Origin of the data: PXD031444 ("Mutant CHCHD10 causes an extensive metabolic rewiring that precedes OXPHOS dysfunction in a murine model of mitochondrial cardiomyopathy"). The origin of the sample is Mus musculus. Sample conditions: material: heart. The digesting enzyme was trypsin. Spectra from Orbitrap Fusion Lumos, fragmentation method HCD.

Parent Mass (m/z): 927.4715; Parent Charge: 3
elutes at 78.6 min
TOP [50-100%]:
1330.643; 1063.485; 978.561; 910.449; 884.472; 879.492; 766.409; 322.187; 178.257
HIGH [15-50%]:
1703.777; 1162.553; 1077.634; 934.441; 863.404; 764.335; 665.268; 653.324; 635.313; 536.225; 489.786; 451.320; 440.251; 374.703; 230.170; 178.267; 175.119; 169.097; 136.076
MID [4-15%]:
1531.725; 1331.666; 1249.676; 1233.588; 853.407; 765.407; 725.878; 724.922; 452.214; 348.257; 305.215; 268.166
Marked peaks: 175.119 is y1 | 536.225 is y4 | 665.268 is y5 | 764.335 is y6 | 863.404 is y7 | 934.441 is y8 | 1063.485 is y9 | 1162.553 is y10 | 1233.588 is y11 | 1330.643 is y12 | 1531.725 is y14 | 1703.777 is y16 | 653.324 is b3 | 766.409 is b4 | 879.492 is b5 | 978.561 is b6 | 1077.634 is b7 | 1249.676 is b9 | 635.313 is b3-H2O | 169.097 is int. PA | 268.166 is int. PAV | 305.215 is cleaved tag
Ranking:
1. [TMTpro]-C[Carbamidomethyl]STLLVVGDNSPAVEAVVEC[Carbamidomethyl]NSR, probability 99%
Mods: a TMTpro tag on the N-terminus, carbamidomethylation on C1 and carbamidomethylation on C20 | Elemental formula: C109[13C]7H195N31[15N]2O41S2 | Monoisotopic mass: 2779.3805 Da | Precursor error: +4.4 ppm | Protein match: Protein NDRG3 (Ndrg3, Q9QYF9) | Residues: 254-276 | Taxon: Mus musculus | Measured neutral mass: 2779.393 Da | Order taken from the database: C1-T3, G8-D9, N10-S11, C20-S22